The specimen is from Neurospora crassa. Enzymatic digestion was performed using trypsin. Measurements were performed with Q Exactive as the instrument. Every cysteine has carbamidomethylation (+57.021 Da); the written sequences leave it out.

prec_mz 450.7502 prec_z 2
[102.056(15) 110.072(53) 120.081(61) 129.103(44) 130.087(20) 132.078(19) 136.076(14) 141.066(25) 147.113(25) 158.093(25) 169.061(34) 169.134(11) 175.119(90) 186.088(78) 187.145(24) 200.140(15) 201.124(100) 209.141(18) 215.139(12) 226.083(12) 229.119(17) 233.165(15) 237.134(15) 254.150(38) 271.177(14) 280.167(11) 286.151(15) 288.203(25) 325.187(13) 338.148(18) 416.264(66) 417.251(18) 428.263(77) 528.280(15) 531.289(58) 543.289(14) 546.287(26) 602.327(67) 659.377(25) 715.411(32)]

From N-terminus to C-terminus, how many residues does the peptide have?
The peptide has 8 residues.

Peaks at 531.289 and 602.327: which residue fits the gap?
Difference 71.038, in line with alanine (A) (residue mass 71.037).

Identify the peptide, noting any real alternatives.
ANLADLQR, near certain

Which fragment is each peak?
158.09 → a2
169.06 → b2-NH3
175.12 → y1
186.09 → b2
271.18 → a3
286.15 → y2-NH3
416.26 → y3
531.29 → y4
602.33 → y5
715.41 → y6